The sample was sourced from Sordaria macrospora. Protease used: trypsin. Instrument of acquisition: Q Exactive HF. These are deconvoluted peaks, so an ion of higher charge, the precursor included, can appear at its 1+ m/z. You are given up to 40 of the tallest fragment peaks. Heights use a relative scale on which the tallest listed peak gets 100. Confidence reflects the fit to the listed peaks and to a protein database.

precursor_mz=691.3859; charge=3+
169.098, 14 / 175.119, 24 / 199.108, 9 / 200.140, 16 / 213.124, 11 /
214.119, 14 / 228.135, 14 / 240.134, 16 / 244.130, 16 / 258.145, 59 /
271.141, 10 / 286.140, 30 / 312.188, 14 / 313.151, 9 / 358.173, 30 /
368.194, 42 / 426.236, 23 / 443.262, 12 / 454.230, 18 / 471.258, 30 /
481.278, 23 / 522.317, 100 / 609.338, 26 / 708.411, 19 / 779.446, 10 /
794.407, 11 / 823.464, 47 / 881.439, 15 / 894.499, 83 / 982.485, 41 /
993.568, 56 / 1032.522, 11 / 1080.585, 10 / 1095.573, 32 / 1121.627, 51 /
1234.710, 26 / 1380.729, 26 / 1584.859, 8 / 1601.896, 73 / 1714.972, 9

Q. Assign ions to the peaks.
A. y_1 (175.119), y_4 (522.317), y_7 (823.464), y_8 (894.499), y_9 (993.568), y_10 (1121.627), y_11 (1234.710), y_15 (1601.896), y_16 (1714.972), b_3 (244.130), b_4 (358.173), b_5 (471.258), b_14 (1380.729), y_15-NH3 (1584.859), b_5-NH3 (454.230), a_5 (443.262), int. PA (169.098), int. NL-CO (200.140), int. VN (214.119), int. NL (228.135), int. PAA (240.134), int. GVN (271.141), int. PAAQ (368.194), int. PAAQL (481.278), int. PAAQLQ (609.338)

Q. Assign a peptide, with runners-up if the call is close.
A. SGVNLPAAQLQVAMGIPLHR
Estimated probability: 99%

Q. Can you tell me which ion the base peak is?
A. Assignment for m/z 522.317: y_4, i.e. the last 4 residues (PLHR), charge 1+.

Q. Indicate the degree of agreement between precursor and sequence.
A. The m/z calculates to 691.3860, so the error is -0.1 ppm.